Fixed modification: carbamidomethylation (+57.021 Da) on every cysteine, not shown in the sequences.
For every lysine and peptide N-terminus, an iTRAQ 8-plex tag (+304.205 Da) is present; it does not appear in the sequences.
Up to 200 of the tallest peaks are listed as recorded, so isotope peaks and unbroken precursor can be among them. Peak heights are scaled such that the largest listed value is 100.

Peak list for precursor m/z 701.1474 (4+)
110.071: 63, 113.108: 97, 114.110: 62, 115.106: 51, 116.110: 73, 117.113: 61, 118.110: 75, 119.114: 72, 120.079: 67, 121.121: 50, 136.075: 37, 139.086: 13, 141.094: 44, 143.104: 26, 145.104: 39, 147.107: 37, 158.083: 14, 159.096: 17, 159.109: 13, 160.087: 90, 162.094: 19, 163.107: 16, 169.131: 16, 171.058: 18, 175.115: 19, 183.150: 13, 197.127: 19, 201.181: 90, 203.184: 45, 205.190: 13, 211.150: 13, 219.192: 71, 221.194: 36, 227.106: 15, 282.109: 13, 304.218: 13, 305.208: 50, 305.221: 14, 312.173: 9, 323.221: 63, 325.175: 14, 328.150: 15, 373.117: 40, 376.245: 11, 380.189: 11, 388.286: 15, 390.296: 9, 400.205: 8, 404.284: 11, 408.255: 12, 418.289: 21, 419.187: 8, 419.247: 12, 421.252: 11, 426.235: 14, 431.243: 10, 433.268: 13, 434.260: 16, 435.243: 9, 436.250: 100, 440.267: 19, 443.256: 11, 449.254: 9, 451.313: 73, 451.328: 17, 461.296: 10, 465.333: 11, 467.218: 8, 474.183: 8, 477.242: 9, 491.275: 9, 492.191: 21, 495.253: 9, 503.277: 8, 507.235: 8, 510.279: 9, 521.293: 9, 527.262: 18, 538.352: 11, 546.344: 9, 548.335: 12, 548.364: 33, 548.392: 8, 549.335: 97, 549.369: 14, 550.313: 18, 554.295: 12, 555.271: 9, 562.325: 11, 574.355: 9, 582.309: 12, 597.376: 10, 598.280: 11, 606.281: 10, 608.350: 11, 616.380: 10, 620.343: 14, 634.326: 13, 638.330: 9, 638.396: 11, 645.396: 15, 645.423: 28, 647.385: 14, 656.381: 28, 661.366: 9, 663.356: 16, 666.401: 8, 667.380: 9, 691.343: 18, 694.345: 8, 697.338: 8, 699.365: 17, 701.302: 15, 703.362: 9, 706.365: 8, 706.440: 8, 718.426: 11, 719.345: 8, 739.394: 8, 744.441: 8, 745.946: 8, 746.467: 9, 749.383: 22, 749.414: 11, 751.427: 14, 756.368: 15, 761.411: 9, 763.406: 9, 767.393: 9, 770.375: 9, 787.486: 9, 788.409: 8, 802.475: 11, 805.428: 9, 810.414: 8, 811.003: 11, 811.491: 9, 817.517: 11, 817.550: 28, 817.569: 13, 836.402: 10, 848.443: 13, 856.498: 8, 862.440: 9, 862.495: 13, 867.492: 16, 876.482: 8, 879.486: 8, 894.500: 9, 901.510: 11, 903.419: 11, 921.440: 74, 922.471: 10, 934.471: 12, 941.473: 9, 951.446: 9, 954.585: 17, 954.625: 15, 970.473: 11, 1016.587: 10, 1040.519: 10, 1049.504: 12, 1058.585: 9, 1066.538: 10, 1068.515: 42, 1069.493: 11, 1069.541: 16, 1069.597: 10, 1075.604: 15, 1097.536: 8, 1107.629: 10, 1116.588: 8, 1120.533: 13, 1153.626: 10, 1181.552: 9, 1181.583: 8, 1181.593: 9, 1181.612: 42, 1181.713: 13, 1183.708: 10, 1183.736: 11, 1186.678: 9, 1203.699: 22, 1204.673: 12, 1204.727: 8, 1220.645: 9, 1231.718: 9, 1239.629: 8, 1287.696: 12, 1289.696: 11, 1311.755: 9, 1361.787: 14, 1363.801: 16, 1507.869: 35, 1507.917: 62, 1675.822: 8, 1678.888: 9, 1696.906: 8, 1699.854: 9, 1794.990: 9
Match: MIPCDFLIPVQTQHPIRK (prob. 99%)
Backbone bonds with an ion: 12 of 17
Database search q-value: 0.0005
Precursor neutral mass: 2800.560 Da
Order not shown by the fragments: P3-D5, P9-V10, T12-Q13, P15-I16
Peak assignments: [(110.071, "imm H"), (113.108, "reporter"), (114.110, "reporter"), (115.106, "reporter"), (116.110, "reporter"), (117.113, "reporter"), (118.110, "reporter"), (119.114, "reporter"), (121.121, "reporter"), (304.218, "y2^2"), (373.117, "internal-PCD"), (408.255, "a1"), (426.235, "internal-PVQT"), (436.250, "b1"), (451.313, "y1"), (549.335, "b2"), (554.295, "internal-PVQTQ"), (647.385, "y8-H2O^2"), (656.381, "y8^2"), (745.946, "y10-NH3^2"), (788.409, "b4-H2O"), (802.475, "y11-NH3^2"), (811.003, "y11^2"), (817.550, "y4"), (903.419, "b5-H2O"), (921.440, "b5"), (954.625, "y5"), (1040.519, "a6"), (1068.515, "b6"), (1069.597, "y15-H2O^2"), (1181.612, "b7"), (1183.708, "y7"), (1311.755, "y8"), (1507.917, "y10")]

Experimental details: The sample under study is from Mus musculus. Conditions of this sample: material: cultured fibroblast cells; time: 24 h treatment; medium: DMEM with 10% fetal bovine serum; mixed in run: normal NIH-3T3 and Ras-transformed NIH-3T3 cells treated with vehicle (DMSO), geldanamycin, PU-H71 or pochoxime A. The proteins underwent trypsin digestion. MS used: TripleTOF 5600.